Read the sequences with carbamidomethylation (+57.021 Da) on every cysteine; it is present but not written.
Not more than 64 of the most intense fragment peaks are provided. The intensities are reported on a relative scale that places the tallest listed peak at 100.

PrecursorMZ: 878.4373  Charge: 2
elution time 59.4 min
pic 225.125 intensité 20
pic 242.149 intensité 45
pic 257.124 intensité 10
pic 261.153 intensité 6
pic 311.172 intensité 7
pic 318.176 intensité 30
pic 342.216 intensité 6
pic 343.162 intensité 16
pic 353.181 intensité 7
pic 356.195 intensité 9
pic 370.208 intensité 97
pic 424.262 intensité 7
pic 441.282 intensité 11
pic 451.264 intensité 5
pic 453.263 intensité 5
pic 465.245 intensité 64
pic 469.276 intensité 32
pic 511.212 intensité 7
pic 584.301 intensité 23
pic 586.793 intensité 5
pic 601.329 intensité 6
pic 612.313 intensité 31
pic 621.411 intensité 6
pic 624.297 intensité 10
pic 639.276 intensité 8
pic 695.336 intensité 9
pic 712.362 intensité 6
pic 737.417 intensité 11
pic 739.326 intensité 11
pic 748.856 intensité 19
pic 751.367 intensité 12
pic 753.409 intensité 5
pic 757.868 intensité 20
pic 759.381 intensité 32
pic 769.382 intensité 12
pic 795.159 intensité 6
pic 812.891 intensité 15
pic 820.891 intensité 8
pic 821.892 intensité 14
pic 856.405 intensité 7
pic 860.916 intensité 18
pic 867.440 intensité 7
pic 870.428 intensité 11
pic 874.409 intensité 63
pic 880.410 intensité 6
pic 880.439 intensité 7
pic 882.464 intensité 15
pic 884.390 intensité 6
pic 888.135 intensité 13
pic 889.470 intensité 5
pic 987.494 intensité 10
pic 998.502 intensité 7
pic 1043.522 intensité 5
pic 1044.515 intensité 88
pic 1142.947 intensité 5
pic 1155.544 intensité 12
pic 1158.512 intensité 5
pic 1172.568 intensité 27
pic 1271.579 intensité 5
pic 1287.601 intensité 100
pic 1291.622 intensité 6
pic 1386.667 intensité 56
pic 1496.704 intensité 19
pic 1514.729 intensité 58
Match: IQQVDQGIDFFFGNK (99%)
Mods: none; Explained intensity: 84%; Cleavages seen: 13 of 14; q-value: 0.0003; Residues the ladder does not order: N14-K15
Labelled peaks: 261.153 = y2; 318.176 = y3; 465.245 = y4; 612.313 = y5; 759.381 = y6; 874.409 = y7; 987.494 = y8; 1044.515 = y9; 1172.568 = y10; 586.793 = y10++; 1287.601 = y11; 1386.667 = y12; 1514.729 = y13; 757.868 = y13++; 821.892 = y14++; 242.149 = b2; 370.208 = b3; 469.276 = b4; 584.301 = b5; 712.362 = b6; 769.382 = b7; 882.464 = b8; 1291.622 = b11; 856.405 = y7-H2O; 1155.544 = y10-NH3; 1496.704 = y13-H2O; 748.856 = y13-H2O++; 812.891 = y14-H2O++; 225.125 = b2-NH3; 353.181 = b3-NH3; 451.264 = b4-H2O; 695.336 = b6-NH3; 751.367 = b7-H2O; 342.216 = a3; 441.282 = a4; 257.124 = internal QQ; 343.162 = internal QVD; 356.195 = internal QQV

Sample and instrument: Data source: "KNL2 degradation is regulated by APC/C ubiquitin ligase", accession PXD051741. The sample derives from Arabidopsis thaliana. Experimental condition: extract: IgG bead affinity purification, in-gel tryptic digest. Proteins were proteolysed with trypsin. Measured on maXis.